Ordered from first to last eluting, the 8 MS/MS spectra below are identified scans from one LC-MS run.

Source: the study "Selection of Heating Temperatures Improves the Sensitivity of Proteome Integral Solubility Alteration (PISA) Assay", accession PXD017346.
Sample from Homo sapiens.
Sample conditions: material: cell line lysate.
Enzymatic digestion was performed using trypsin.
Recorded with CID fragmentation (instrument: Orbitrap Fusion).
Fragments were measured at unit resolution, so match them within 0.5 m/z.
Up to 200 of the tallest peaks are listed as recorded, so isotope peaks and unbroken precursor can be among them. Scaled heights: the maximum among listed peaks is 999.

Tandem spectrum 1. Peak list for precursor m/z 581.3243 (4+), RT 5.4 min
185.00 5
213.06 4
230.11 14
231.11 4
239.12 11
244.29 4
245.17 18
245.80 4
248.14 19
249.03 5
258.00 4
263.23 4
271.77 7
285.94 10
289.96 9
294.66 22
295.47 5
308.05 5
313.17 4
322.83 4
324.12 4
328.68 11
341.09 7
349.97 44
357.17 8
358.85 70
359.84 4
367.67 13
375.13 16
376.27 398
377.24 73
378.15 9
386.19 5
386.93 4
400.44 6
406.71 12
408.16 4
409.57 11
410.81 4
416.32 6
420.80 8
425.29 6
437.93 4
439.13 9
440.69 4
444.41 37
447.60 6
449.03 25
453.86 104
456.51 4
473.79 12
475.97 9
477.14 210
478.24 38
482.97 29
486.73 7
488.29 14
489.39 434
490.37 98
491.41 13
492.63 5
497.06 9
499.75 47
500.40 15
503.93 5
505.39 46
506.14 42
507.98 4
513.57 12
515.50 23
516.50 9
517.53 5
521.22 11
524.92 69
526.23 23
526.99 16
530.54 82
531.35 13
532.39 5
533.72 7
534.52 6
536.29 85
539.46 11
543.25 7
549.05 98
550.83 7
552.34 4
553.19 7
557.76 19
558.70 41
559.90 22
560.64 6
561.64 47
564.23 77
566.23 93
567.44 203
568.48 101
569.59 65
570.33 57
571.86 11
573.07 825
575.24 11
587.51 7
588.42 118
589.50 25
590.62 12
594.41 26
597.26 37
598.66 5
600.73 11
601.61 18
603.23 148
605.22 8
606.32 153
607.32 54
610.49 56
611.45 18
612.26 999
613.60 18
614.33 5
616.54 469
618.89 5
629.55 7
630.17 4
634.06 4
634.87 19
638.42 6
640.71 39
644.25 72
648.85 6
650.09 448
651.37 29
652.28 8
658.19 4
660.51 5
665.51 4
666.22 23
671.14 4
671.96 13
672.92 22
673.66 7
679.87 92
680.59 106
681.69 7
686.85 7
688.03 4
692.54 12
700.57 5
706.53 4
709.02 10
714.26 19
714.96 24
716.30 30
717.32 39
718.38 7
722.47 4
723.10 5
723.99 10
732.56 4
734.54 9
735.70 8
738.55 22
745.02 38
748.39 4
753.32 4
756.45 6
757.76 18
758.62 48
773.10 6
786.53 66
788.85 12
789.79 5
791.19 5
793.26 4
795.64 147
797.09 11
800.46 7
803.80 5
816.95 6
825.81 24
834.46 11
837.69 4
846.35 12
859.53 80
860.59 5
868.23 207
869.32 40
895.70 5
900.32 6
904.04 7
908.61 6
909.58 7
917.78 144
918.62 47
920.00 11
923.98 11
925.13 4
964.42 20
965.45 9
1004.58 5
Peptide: [+229.1629]-REERPQHPVSC[+57.0215]EVIK[+229.1629]
Probability correct: 98%
Modified residues: a TMT 6/10/11-plex tag on the N-terminus, carbamidomethylation on C11 and a TMT 6/10/11-plex tag on K15; Backbone bonds with an ion: 7 of 14; Protein: tRNA-dihydrouridine(20) synthase [NAD(P)+]-like (DUS2, Q9NX74); Measured neutral mass: 2321.268 Da
Marked peaks: [(376.27, "y1"), (377.24, "y1+i"), (453.86, "b9³⁺"), (489.39, "y2"), (490.37, "y2+i"), (515.50, "b2"), (516.50, "b2+i"), (536.29, "b11³⁺"), (573.07, "b7-H2O²⁺ or b12-H2O³⁺"), (588.42, "y3"), (589.50, "y3+i"), (612.26, "b13³⁺"), (616.54, "a3"), (644.25, "b3"), (679.87, "b9²⁺"), (717.32, "y4"), (718.38, "y4+i"), (868.23, "b12²⁺"), (917.78, "b13²⁺")]

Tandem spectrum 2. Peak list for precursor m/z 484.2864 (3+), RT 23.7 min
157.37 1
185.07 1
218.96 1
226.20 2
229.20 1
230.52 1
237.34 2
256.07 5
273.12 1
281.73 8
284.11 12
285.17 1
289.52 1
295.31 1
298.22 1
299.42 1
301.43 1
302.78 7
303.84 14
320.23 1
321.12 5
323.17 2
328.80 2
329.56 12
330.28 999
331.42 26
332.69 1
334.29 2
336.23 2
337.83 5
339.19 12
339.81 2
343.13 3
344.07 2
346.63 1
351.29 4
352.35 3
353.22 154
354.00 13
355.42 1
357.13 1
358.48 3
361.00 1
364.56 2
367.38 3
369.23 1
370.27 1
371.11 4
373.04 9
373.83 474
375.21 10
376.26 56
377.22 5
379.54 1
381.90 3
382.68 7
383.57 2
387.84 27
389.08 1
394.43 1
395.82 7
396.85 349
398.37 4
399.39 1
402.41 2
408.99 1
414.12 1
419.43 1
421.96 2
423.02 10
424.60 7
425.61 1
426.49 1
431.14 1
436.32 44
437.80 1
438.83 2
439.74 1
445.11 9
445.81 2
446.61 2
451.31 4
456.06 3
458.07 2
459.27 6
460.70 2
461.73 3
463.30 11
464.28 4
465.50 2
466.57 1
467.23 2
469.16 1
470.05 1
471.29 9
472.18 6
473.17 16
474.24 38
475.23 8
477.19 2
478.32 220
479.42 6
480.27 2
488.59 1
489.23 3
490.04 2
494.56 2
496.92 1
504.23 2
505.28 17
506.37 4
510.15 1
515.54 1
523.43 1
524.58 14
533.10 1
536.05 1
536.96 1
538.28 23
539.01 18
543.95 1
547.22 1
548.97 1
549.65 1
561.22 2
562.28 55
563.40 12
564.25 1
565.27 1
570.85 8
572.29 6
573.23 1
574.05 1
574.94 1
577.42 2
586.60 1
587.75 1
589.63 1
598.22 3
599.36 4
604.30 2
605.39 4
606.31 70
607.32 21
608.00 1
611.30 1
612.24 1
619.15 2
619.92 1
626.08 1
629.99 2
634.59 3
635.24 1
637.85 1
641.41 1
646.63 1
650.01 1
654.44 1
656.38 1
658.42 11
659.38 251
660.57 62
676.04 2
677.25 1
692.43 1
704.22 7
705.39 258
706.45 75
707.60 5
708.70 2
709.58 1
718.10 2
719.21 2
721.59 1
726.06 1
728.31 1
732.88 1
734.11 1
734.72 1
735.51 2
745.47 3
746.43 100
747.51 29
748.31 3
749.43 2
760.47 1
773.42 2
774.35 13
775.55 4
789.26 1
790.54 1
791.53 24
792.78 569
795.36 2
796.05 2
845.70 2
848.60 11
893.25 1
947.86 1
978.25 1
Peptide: [+229.1629]-TQFVSPWK[+229.1629]
Probability correct: 99%
Modified residues: a TMT 6/10/11-plex tag on the N-terminus and a TMT 6/10/11-plex tag on K8; Backbone bonds with an ion: 5 of 7; Protein: AP-3 complex subunit beta-1 (AP3B1, O00203); Measured neutral mass: 1449.837 Da
Marked peaks: [(330.28, "y3²⁺"), (353.22, "b4²⁺"), (373.83, "y4²⁺"), (376.26, "y1"), (377.22, "y1+i"), (387.84, "b5-H2O²⁺"), (396.85, "b5²⁺"), (436.32, "b6-H2O²⁺"), (478.32, "parent-H2O³⁺"), (538.28, "b7²⁺"), (562.28, "y2"), (563.40, "y2+i"), (606.31, "b3"), (607.32, "b3+i"), (659.38, "y3"), (660.57, "y3+i"), (705.39, "b4"), (706.45, "b4+i"), (746.43, "y4"), (747.51, "y4+i")]

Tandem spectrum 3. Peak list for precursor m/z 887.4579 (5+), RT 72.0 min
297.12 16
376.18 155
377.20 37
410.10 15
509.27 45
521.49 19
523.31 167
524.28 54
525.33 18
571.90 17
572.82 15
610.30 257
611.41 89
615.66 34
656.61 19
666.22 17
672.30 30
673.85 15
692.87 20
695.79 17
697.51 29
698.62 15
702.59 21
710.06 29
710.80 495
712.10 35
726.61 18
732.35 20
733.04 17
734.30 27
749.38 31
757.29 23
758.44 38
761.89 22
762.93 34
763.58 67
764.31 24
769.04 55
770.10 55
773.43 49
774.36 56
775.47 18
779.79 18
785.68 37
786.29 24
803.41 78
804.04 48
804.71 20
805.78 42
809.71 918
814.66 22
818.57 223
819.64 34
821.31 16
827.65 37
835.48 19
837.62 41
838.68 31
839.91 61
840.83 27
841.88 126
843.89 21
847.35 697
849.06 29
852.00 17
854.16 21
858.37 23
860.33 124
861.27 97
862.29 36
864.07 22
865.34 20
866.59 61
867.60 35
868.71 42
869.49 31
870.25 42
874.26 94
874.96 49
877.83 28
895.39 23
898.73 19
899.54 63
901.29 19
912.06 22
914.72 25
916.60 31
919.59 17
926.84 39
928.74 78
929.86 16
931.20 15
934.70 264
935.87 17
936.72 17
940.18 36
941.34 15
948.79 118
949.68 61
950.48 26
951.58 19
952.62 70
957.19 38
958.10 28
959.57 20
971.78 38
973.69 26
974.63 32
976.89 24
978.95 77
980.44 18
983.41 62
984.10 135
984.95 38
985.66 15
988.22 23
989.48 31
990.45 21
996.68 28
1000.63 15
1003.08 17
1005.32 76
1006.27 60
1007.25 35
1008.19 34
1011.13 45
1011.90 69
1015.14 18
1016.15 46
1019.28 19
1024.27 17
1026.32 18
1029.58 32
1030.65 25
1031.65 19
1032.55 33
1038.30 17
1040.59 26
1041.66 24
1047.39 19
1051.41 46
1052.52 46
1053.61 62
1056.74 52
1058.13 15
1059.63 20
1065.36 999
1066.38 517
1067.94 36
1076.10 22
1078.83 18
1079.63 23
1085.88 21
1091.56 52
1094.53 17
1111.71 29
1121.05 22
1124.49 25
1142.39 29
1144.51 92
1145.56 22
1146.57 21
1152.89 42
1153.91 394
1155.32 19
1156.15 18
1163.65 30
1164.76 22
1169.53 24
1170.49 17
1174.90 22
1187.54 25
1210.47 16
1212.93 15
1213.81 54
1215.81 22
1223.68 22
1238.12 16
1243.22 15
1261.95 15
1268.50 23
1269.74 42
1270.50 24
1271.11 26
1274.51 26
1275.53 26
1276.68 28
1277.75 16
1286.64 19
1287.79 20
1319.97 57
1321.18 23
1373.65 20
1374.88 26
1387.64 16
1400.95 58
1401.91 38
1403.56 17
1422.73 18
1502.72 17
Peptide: [+229.1629]-DQAVAVQHSVEEITDNYPQAIVYPFIISSESYSFK[+229.1629]
Probability correct: 99%
Modified residues: a TMT 6/10/11-plex tag on the N-terminus and a TMT 6/10/11-plex tag on K35; Backbone bonds with an ion: 11 of 34; Protein: DNA-dependent protein kinase catalytic subunit (PRKDC, P78527); Measured neutral mass: 4432.253 Da
Marked peaks: [(376.18, "y1"), (377.20, "y1+i"), (523.31, "y2"), (524.28, "y2+i"), (610.30, "y3"), (611.41, "y3+i"), (773.43, "y4"), (818.57, "b13²⁺"), (860.33, "y5"), (948.79, "y14²⁺"), (989.48, "y6"), (990.45, "y6+i"), (1065.36, "b17²⁺"), (1144.51, "y18-NH3²⁺ or y18-H2O²⁺"), (1163.65, "y8"), (1164.76, "y8+i"), (1276.68, "y9"), (1277.75, "y9+i")]

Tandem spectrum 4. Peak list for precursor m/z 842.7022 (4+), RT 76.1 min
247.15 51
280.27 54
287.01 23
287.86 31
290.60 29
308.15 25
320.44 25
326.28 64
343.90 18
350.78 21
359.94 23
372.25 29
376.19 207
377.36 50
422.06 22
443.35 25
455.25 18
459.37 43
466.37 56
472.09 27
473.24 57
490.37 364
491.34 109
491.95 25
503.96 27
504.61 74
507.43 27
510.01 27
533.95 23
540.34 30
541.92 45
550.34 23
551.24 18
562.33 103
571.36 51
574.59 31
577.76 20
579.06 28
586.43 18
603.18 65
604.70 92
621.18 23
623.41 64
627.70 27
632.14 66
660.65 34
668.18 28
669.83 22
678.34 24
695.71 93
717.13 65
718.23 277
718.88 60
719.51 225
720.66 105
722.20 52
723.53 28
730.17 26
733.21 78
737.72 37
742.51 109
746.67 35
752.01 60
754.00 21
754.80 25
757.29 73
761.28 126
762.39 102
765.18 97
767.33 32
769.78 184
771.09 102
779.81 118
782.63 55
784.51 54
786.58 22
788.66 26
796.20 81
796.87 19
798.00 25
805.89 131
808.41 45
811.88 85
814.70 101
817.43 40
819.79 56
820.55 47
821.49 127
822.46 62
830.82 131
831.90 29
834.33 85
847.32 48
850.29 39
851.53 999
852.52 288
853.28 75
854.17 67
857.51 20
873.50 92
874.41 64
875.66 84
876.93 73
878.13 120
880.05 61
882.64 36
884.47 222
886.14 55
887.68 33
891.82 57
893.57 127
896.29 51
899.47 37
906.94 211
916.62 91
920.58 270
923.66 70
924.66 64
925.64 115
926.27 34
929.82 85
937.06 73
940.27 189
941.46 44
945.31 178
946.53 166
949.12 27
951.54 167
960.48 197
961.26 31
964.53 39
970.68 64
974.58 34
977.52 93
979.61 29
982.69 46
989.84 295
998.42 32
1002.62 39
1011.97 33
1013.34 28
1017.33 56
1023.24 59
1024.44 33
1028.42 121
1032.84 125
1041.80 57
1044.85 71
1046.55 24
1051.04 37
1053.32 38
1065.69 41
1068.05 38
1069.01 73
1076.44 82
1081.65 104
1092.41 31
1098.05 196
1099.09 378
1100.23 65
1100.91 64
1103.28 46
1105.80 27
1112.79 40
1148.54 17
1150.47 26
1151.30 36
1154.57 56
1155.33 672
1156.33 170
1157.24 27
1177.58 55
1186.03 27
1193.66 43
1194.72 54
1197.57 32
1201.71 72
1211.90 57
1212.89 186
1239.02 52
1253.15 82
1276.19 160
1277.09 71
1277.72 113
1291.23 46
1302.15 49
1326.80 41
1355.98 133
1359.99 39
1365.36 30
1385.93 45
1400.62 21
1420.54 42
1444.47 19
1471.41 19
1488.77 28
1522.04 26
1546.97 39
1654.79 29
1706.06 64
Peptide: [+229.1629]-VLESINVQMDENTLHEILNEVDLNK[+229.1629]
Probability correct: 98%
Modified residues: a TMT 6/10/11-plex tag on the N-terminus and a TMT 6/10/11-plex tag on K25; Backbone bonds with an ion: 9 of 24; Protein: Glycerol-3-phosphate dehydrogenase, mitochondrial (GPD2, P43304); Measured neutral mass: 3366.780 Da
Marked peaks: [(376.19, "y1"), (377.36, "y1+i"), (490.37, "y2"), (491.34, "y2+i"), (571.36, "b3"), (718.23, "y4"), (817.43, "y5"), (851.53, "b13²⁺"), (884.47, "y13²⁺"), (1098.05, "b17²⁺"), (1276.19, "b20²⁺"), (1355.98, "y21²⁺")]

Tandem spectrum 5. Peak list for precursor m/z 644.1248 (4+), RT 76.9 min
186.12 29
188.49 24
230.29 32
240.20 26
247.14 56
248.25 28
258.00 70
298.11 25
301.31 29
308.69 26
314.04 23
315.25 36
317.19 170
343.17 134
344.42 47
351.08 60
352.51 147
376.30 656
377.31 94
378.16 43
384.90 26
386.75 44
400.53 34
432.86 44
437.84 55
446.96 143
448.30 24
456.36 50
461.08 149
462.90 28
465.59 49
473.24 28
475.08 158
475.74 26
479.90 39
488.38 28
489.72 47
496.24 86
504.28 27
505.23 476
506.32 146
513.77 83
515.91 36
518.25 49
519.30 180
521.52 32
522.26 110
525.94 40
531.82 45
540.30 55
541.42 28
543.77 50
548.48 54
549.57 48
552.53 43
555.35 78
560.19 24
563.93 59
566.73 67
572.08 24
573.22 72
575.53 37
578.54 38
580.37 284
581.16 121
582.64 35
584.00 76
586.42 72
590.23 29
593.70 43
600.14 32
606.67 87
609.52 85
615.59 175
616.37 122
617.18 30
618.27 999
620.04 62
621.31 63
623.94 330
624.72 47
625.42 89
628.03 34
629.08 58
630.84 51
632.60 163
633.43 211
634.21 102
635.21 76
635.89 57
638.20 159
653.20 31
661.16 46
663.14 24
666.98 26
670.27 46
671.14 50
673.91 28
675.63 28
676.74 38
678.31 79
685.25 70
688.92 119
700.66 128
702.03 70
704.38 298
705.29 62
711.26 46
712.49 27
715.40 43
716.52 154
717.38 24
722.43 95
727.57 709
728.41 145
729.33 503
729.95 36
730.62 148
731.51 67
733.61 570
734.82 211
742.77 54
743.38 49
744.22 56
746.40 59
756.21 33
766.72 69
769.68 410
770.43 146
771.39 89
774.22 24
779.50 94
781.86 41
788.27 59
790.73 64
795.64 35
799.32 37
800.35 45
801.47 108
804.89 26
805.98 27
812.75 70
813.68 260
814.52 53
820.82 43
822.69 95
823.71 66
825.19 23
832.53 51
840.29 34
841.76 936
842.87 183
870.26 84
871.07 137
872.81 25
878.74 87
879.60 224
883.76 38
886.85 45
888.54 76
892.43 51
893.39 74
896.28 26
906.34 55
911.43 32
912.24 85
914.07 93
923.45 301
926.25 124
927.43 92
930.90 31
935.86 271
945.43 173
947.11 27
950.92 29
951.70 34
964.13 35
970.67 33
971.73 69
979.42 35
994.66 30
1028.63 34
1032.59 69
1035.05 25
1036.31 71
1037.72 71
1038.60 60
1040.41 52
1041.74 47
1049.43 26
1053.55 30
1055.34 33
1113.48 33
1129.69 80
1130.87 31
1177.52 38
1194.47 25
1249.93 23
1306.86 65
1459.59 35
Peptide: [+229.1629]-AWELYGSPNALVLLIAQEK[+229.1629]
Probability correct: 99%
Modified residues: a TMT 6/10/11-plex tag on the N-terminus and a TMT 6/10/11-plex tag on K19; Backbone bonds with an ion: 11 of 18; Protein: Glutathione synthetase (GSS, P48637); Measured neutral mass: 2572.470 Da
Marked peaks: [(317.19, "y3²⁺"), (376.30, "y1"), (377.31, "y1+i"), (505.23, "y2"), (506.32, "y2+i"), (522.26, "y7²⁺"), (623.94, "b9²⁺"), (633.43, "y3"), (704.38, "y4"), (705.29, "y4+i"), (716.52, "b11²⁺"), (729.33, "b4"), (769.68, "y12²⁺"), (822.69, "b13²⁺"), (841.76, "y14²⁺"), (892.43, "b5"), (914.07, "y15-H2O²⁺"), (923.45, "y15²⁺"), (935.86, "b15²⁺")]

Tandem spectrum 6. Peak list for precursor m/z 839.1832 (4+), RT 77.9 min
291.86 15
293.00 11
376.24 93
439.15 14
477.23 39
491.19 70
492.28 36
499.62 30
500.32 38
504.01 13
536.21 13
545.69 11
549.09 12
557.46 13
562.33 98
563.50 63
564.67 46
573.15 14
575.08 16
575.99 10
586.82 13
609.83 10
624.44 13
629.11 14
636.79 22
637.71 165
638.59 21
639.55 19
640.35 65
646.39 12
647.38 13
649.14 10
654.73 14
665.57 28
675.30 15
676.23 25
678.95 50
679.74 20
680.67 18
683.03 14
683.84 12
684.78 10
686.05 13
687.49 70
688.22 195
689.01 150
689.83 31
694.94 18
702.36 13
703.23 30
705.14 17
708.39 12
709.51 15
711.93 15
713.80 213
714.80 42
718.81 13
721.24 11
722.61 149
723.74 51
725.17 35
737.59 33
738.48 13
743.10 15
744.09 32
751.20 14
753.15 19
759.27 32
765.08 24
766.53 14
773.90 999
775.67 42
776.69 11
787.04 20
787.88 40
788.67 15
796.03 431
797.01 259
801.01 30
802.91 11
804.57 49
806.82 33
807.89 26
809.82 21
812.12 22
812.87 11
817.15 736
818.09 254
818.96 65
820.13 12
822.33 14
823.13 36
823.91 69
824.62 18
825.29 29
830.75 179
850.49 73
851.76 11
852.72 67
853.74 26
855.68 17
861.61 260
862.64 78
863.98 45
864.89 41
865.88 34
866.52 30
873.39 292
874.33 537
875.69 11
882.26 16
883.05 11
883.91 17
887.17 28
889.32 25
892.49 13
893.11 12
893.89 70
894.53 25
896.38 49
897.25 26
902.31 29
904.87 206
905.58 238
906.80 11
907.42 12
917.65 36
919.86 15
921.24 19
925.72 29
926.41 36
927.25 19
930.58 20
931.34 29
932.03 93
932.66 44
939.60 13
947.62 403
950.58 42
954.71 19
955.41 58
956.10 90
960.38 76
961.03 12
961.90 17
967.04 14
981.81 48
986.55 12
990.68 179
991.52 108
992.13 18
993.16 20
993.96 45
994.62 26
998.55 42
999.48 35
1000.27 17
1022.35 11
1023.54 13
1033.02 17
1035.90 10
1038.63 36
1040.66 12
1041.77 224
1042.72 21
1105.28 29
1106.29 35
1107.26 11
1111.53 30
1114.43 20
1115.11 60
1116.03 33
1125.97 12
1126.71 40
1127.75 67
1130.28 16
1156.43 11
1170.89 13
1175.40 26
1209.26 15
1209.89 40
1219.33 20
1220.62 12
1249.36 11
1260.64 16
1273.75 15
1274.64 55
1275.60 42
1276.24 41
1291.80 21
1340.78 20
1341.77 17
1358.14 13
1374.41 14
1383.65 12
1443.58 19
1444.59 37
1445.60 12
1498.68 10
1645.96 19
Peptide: [+229.1629]-DTEIFYQFTSFLSPGIIYHC[+57.0215]DLTK[+229.1629]
Probability correct: 90%
Modified residues: a TMT 6/10/11-plex tag on the N-terminus, carbamidomethylation on C20 and a TMT 6/10/11-plex tag on K24; Backbone bonds with an ion: 8 of 23; Protein: Prolyl endopeptidase (PREP, P48147); Measured neutral mass: 3352.704 Da
Marked peaks: [(376.24, "y1"), (477.23, "y2"), (773.90, "y11²⁺"), (817.15, "y12²⁺"), (861.61, "b12²⁺"), (873.39, "y13²⁺"), (904.87, "b13²⁺"), (990.68, "y15²⁺"), (998.55, "b6"), (1126.71, "b7")]

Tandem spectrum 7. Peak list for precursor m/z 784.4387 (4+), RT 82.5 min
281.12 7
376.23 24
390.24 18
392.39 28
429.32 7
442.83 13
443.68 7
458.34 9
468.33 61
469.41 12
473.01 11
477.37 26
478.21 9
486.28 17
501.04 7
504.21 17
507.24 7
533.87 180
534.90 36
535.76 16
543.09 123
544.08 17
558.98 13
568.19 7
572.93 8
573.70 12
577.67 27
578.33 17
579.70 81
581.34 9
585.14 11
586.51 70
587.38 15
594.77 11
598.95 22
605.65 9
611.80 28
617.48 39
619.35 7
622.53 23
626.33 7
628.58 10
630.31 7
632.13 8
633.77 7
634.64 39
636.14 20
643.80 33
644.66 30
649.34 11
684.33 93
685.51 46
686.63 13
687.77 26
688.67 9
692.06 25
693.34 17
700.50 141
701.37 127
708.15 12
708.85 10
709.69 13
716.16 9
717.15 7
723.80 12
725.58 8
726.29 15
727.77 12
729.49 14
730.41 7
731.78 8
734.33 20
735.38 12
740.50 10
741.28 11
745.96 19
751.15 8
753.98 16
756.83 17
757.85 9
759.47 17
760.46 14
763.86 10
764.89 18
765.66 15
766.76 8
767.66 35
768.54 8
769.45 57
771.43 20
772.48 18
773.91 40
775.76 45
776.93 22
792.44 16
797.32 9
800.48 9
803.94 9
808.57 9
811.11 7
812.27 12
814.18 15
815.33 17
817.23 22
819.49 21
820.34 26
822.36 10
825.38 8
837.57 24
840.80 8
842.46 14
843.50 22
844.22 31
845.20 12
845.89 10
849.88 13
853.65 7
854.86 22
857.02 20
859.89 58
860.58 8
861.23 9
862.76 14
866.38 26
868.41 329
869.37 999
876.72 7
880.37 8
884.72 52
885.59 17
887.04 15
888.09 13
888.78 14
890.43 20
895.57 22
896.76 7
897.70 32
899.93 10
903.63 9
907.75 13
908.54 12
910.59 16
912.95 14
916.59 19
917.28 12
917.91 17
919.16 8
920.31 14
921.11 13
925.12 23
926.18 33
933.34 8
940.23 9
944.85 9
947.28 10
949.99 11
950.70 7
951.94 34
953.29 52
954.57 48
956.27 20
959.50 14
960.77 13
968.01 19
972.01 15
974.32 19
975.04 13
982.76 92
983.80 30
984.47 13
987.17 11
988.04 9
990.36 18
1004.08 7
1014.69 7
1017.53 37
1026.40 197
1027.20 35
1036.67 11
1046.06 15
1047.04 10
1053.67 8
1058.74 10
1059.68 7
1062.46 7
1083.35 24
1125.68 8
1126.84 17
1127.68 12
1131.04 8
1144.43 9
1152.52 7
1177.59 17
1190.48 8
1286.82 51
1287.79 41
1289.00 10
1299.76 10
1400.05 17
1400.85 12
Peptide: [+229.1629]-LLEVVTSISDIPTGIPVHLELASMTNR
Probability correct: 99%
Modified residues: a TMT 6/10/11-plex tag on the N-terminus; Backbone bonds with an ion: 4 of 26; Protein: ADP-dependent glucokinase (ADPGK, Q9BRR6); Measured neutral mass: 3133.726 Da
Marked peaks: [(543.09, "b8²⁺"), (579.70, "y16³⁺"), (684.33, "b4 or y12²⁺"), (700.50, "b11²⁺"), (769.45, "y14²⁺"), (868.41, "y16²⁺"), (925.12, "y17²⁺"), (982.76, "y18²⁺ or b17²⁺"), (1026.40, "y19²⁺"), (1286.82, "b10"), (1287.79, "b10+i")]

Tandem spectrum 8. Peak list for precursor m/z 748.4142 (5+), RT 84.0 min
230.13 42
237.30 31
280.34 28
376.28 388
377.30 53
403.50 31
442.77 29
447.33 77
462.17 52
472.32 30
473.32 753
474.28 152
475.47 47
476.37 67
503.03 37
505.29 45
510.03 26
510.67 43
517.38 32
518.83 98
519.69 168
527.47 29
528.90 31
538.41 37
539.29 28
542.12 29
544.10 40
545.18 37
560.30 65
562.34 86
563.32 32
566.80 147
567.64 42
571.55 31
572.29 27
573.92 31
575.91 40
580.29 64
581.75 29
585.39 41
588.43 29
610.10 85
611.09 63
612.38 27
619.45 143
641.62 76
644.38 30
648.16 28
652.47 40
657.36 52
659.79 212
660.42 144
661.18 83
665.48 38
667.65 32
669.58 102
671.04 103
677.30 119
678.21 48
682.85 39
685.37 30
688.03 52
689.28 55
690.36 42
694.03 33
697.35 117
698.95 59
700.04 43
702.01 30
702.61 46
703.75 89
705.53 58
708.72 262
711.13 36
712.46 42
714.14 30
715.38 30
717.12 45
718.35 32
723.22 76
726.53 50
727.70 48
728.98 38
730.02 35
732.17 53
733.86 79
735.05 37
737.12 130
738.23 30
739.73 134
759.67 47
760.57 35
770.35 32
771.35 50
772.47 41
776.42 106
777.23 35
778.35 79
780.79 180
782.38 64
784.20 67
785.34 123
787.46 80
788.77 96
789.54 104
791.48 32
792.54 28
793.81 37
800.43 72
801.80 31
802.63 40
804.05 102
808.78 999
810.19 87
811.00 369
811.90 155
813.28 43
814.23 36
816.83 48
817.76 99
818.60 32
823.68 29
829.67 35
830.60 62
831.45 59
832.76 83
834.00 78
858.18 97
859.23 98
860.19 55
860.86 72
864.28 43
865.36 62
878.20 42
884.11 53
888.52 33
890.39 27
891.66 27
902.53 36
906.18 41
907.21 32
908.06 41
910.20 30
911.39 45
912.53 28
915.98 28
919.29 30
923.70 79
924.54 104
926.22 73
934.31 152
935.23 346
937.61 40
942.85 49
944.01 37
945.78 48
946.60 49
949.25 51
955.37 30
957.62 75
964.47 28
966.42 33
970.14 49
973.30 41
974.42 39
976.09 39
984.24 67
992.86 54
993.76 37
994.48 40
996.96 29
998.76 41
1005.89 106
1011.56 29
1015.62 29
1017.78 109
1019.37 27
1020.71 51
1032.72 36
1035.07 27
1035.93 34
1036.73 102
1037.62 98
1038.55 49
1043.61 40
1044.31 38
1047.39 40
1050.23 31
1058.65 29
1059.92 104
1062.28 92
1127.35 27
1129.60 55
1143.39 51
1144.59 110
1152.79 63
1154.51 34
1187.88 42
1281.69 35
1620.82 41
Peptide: [+229.1629]-SAASYALGSISVGNLPEYLPFVLQEITSQPK[+229.1629]
Probability correct: 90%
Modified residues: a TMT 6/10/11-plex tag on the N-terminus and a TMT 6/10/11-plex tag on K31; Backbone bonds with an ion: 9 of 30; Protein: Cullin-associated NEDD8-dissociated protein 1 (CAND1, Q86VP6); Measured neutral mass: 3737.035 Da
Marked peaks: [(376.28, "y1"), (377.30, "y1+i"), (473.32, "y2"), (474.28, "y2+i"), (619.45, "b11²⁺"), (697.35, "b13²⁺"), (789.54, "y5"), (808.78, "y12²⁺"), (811.00, "b15²⁺"), (902.53, "y6"), (1005.89, "b18²⁺"), (1059.92, "y16²⁺"), (1062.28, "b19²⁺"), (1620.82, "b15")]